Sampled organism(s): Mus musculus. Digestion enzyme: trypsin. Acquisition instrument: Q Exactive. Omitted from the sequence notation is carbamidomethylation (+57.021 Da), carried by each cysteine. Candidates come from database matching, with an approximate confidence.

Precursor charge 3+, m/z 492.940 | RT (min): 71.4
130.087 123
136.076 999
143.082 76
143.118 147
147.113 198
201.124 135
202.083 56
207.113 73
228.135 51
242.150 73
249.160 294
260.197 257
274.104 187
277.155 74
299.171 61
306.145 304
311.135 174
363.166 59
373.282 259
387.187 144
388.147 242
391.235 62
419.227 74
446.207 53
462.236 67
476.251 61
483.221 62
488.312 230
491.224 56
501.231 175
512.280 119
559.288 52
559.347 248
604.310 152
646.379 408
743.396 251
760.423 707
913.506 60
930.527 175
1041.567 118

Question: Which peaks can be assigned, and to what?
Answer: 147.11 is y1, 260.20 is y2, 373.28 is y3, 488.31 is y4, 559.35 is y5, 646.38 is y6, 760.42 is y7, 930.53 is y9, 143.08 is b2, 306.15 is b3, 419.23 is b4, 604.31 is b6, 130.09 is y1-NH3, 743.40 is y7-NH3, 913.51 is y9-NH3, 1041.57 is y10-NH3, 391.24 is a4, 202.08 is int NS, 228.14 is int LN, 242.15 is int LQ, 249.16 is int YL-CO, 274.10 is int SAD, 277.16 is int YL, 299.17 is int LQG, 387.19 is int SADL, 388.15 is int NSAD, 462.24 is int YLQG, 476.25 is int AYLQ, 136.08 is imm Y

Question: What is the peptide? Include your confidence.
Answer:
#1 AAYLQGLNSADLLK	0.99

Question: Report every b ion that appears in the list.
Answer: b2, b3, b4 and b6.

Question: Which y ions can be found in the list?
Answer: y1, y2, y3, y4, y5, y6, y7 and y9.

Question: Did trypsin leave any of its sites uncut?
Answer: There are none.

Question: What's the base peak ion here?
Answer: Ion: imm Y. m/z: 136.076. Corresponds to the immonium ion of tyrosine.